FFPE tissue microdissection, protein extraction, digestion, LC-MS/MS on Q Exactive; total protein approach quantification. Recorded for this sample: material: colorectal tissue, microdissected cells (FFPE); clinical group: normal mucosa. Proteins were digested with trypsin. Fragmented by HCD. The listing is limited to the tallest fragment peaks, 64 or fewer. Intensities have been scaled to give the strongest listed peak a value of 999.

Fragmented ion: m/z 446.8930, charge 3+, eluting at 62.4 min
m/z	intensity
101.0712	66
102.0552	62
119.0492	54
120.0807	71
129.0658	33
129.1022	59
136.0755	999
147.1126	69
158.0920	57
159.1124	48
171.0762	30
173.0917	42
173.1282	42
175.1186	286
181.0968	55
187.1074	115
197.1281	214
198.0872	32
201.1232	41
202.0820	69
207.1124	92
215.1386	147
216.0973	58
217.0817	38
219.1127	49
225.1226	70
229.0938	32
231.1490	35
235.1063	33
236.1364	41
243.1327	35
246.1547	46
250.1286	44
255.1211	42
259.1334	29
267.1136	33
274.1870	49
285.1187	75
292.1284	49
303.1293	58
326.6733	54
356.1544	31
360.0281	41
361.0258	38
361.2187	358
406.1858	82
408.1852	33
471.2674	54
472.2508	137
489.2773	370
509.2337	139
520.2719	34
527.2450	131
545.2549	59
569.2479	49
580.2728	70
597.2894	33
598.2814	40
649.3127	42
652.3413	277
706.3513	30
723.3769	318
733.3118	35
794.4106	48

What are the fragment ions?
immonium Q 101.07; a1 102.06; immonium Y 136.08; y1-NH3 158.09; int SV-CO 159.11; int TA 173.09; int LS-CO 173.13; y1 175.12; int SV 187.11; int NT-H2O 198.09; int LS 201.12; int SN 202.08; int AY-CO 207.11; a2 215.14; int NT 216.10; b2-H2O 225.12; int AY 235.11; y4-H2O++ 236.14; b2 243.13; y2 274.19; int SNT-H2O 285.12; int YQ 292.13; int SNT 303.13; y5++ 326.67; y3 361.22; y4-H2O 471.27; y4-NH3 472.25; y4 489.28; b5-H2O 527.25; b5 545.25; b6-H2O 598.28; y5 652.34; y6-NH3 706.35; y6 723.38; y7 794.41

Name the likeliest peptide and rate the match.
ELSNTAAYQSVR
Est. probability: 99%

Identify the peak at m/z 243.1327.
The peak at m/z 243.1327 is the ion b2, which here means the first 2 residues (EL), charge 1+.

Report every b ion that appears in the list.
b2 and b5.

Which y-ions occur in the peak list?
y1, y2, y3, y4, y5, y6 and y7.

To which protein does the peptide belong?
Sialate O-acetylesterase (SIAE, Q9HAT2), residues 142 to 153.